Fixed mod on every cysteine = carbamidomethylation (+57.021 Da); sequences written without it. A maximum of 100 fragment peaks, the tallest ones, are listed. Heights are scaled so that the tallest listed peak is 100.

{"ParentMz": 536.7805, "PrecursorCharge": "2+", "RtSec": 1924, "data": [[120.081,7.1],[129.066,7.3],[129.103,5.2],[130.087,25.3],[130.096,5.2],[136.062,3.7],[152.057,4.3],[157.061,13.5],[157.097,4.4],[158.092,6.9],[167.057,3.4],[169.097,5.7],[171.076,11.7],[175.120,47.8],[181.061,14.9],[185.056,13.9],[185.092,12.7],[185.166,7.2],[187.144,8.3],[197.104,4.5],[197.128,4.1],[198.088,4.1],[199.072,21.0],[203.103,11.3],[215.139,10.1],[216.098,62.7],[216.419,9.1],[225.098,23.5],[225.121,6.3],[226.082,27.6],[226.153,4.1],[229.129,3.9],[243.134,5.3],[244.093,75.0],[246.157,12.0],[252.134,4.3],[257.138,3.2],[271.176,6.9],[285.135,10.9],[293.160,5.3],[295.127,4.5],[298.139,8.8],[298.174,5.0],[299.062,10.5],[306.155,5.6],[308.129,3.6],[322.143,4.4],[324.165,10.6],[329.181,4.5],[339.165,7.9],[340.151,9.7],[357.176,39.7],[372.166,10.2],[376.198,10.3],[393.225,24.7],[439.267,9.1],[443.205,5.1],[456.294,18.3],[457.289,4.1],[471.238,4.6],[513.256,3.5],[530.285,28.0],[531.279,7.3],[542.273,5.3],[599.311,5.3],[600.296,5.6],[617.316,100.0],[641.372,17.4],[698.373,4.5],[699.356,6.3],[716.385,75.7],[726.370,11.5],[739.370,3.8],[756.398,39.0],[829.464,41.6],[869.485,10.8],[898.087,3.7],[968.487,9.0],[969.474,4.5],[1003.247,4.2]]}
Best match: NELVSHFAR
Match probability: 99%
Close rivals: -
Modified residues: none | Mass error: +0.3 ppm | Explained intensity: 64% | Cleavages seen: 7 of 8 | Organism: Proteus mirabilis | Precursor neutral mass: 1071.546 Da | Residues whose order the peaks leave open: N1-E2
Peaks accounted for: 120.081 (imm F), 158.092 (y1-NH3), 175.120 (y1), 197.104 (internal SH-CO), 215.139 (internal EL-CO), 216.098 (a2), 225.098 (internal SH), 225.121 (internal EL-H2O), 226.082 (b2-H2O), 229.129 (y2-NH3), 243.134 (internal EL), 244.093 (b2), 246.157 (y2), 257.138 (internal HF-CO), 285.135 (internal HF), 306.155 (internal VSH-H2O), 324.165 (internal VSH), 329.181 (a3), 339.165 (b3-H2O), 340.151 (b3-NH3), 357.176 (b3), 372.166 (internal SHF), 376.198 (y3-NH3), 393.225 (y3), 443.205 (internal SHFA), 471.238 (internal VSHF), 513.256 (y4-NH3), 530.285 (y4), 599.311 (y5-H2O), 600.296 (y5-NH3), 617.316 (y5), 698.373 (y6-H2O), 699.356 (y6-NH3), 716.385 (y6), 829.464 (y7)

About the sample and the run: Species listed for the study: Candida albicans and Proteus mirabilis HI4320. The sample: strain: HI4320; medium: KBM cell culture medium; treatment: none (unconditioned medium); time: 5 h. Digestion enzyme: trypsin. What were the spectra measured on? Q Exactive HF.